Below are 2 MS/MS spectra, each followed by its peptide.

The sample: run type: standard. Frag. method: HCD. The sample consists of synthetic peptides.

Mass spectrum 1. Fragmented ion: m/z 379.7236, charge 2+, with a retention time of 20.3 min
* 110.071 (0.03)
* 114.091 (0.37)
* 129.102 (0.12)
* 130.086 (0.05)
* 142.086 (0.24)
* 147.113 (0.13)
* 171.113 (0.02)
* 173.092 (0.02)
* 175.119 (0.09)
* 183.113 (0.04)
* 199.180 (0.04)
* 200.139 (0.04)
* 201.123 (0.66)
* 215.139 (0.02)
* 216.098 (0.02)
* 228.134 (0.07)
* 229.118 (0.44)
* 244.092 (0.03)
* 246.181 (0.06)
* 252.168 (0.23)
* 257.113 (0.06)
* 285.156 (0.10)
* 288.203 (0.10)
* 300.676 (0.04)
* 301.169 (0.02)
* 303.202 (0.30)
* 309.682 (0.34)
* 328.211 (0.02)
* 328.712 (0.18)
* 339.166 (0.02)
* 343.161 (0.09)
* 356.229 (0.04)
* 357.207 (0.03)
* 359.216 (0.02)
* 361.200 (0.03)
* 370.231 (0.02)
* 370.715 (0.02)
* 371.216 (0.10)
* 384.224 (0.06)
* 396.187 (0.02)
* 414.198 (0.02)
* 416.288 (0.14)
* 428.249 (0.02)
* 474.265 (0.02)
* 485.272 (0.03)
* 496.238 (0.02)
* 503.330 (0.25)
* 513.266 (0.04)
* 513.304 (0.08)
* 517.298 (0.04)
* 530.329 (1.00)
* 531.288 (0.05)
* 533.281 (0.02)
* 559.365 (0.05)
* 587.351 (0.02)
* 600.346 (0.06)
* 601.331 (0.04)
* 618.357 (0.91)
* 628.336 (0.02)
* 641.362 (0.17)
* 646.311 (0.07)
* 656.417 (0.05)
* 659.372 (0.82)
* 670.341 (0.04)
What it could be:
  VENIGVK (99%)
Mods: none
Formula: C33H59N9O11
Precursor error: -1.0 ppm
Neutral mass: 757.433 Da
Peak identities: 129.102 (y1-H2O), 130.086 (y1-NH3), 147.113 (y1), 171.113 (internal-IG), 200.139 (internal-NI-CO), 201.123 (a2), 216.098 (internal-EN-CO), 228.134 (internal-NI), 229.118 (b2), 244.092 (internal-EN), 246.181 (y2), 285.156 (internal-NIG), 303.202 (y3), 343.161 (b3), 370.715 (precursor-H2O++), 384.224 (internal-NIGV), 414.198 (internal-ENIG), 416.288 (y4), 485.272 (a5), 496.238 (b5-NH3), 513.266 (b5), 513.304 (y5-NH3), 530.329 (y5), 641.362 (y6-H2O), 659.372 (y6)

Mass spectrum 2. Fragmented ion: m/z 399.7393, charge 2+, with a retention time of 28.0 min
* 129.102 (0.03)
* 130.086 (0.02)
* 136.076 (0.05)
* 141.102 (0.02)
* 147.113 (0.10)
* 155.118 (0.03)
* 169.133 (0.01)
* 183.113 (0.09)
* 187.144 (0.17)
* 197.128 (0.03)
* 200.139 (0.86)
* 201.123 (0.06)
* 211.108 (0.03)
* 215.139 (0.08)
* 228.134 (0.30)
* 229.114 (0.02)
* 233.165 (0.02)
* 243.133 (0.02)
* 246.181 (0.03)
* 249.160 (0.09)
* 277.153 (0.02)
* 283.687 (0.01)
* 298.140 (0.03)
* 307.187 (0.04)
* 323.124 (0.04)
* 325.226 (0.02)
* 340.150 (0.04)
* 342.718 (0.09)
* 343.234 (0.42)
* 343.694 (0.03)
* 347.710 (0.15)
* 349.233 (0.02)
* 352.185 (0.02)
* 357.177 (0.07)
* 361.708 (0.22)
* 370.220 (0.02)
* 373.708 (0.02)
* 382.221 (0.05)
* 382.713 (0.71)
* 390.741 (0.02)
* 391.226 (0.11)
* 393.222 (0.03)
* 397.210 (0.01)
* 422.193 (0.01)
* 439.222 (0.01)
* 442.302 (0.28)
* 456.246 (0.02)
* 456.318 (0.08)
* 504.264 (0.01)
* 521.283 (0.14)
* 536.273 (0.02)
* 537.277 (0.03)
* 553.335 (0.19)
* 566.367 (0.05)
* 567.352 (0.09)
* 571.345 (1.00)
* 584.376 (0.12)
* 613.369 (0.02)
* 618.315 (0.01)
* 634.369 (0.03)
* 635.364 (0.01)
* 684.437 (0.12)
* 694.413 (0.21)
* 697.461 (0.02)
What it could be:
  NLEVPVK (99%)
Mods: none
Formula: C36H63N9O11
Precursor error: -0.8 ppm
Neutral mass: 797.464 Da
Peak identities: 129.102 (y1-H2O), 130.086 (y1-NH3), 147.113 (y1), 169.133 (internal-VP-CO), 197.128 (internal-VP), 200.139 (a2), 211.108 (b2-NH3), 215.139 (internal-LE-CO), 228.134 (b2), 243.133 (internal-LE), 246.181 (y2), 325.226 (y3-H2O), 340.150 (b3-NH3), 342.718 (y6++), 343.234 (y3), 357.177 (b3), 391.226 (precursor-NH3++), 439.222 (b4-NH3), 442.302 (y4), 456.246 (b4), 536.273 (b5-NH3), 553.335 (y5-H2O), 571.345 (y5)